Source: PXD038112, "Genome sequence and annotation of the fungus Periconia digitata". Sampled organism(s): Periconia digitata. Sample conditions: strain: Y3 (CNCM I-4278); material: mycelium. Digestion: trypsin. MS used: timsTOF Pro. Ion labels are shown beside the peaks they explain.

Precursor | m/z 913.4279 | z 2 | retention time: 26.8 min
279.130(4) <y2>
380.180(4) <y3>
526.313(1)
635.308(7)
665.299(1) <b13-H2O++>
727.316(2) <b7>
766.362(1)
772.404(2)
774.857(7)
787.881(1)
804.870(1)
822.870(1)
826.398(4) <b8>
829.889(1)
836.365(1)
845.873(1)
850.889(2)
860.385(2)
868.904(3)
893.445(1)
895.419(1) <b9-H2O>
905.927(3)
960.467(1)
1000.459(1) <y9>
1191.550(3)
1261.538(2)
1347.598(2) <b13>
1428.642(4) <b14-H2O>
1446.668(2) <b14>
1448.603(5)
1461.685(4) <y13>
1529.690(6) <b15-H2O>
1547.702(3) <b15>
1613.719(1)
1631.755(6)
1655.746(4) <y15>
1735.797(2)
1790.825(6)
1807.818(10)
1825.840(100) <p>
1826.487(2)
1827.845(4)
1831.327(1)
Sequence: GIGHC[Carbamidomethyl]TTVSPSSYVTPY (very likely)
Mods: carbamidomethylation on C5 | Bond coverage: 7 of 16 | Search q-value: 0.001 | Specificity: one end was not made by the enzyme | Residues whose order the peaks leave open: G1-I2, G3-H4, C5-T7, S9-Y13, P16-Y17